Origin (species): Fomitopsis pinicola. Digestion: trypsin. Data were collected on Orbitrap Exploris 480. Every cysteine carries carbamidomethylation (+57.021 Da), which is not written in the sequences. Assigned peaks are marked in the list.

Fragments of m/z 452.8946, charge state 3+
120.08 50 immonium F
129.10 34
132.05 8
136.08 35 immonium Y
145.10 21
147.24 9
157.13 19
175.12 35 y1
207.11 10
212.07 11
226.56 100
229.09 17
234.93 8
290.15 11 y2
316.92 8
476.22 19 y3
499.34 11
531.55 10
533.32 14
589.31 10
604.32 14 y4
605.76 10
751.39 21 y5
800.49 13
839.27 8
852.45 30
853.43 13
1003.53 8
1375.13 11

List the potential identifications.
INNYTFKWDR - secure, 99%

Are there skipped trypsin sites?
1, namely after K7.

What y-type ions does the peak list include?
y1, y2, y3, y4 and y5.